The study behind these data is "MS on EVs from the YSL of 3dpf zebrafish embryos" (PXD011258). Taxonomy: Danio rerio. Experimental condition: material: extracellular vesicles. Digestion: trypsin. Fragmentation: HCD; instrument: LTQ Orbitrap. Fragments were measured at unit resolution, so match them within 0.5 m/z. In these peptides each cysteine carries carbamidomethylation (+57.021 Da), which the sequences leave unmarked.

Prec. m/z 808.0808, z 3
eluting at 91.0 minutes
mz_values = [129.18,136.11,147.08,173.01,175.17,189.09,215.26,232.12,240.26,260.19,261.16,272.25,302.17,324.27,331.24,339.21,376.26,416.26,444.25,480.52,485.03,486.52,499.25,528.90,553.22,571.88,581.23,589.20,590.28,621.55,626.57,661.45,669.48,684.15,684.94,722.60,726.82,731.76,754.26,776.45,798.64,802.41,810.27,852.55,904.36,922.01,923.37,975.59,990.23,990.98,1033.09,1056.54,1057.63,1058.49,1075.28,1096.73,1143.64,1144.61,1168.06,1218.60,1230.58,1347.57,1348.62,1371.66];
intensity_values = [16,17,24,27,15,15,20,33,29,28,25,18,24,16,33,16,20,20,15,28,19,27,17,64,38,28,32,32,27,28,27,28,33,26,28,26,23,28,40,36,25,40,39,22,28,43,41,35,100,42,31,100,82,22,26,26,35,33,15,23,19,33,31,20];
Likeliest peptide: ACVIHGGDLKDLSPEQLDDVLK
Confidence in the match: secure
Mods: only the fixed ones | Theoretical neutral mass: 2421.2210 Da | Intensity explained: 39% | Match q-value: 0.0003 | Taxon: Danio rerio | Precursor neutral mass: 2421.221 Da | Stretches of unproven order: A1-C2, G6-D8, D11-L12, E15-L17, D18-V20
Ion assignments:
ion	m/z
y18 2+	990.23
y9	1056.54
y9 iso1	1057.63
y9 2+	528.90
b9	923.37
precursor-H2O 3+	802.41
b8	810.27
y10	1143.64
b2	232.12
b3	331.24
y5	589.20
b5	581.23
y2	260.19
y8 2+	480.52
b13 2+	684.15
y1	147.08
y12	1371.66
b4	444.25